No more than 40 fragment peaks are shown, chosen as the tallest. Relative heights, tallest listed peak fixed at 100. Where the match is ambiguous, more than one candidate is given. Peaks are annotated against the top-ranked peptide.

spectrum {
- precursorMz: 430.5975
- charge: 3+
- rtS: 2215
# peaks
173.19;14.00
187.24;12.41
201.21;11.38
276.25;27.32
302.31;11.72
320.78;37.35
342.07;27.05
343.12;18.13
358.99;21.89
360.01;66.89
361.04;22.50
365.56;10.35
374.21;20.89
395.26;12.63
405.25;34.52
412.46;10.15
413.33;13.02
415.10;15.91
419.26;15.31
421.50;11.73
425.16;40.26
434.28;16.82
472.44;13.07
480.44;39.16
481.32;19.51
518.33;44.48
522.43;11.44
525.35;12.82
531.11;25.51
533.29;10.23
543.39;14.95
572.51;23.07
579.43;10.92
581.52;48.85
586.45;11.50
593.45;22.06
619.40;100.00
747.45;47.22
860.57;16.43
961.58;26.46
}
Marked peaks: y2+ 276.25, y3+ 405.25, y4+ 518.33, y5+ 619.40, y6+ 747.45, y6++ 374.21, y7+ 860.57, y8+ 961.58, y9++ 531.11, y10++ 581.52, b5+ 543.39, y8-H2O++ 472.44, y10-H2O++ 572.51, b4-NH3+ 413.33, b5-H2O+ 525.35, b8-H2O++ 434.28
Peptide call: KTVTIKTIETR, 99%
Calculated monoisotopic mass: 1288.7715 Da
Explained intensity: 50%
Species: Pogona vitticeps

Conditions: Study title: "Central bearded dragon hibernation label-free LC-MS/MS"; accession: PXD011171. Sample organism: Pogona vitticeps. Proteins were digested with trypsin. Acquisition was done on Orbitrap Fusion Lumos. Fragments were measured at unit resolution, so match them within 0.5 m/z.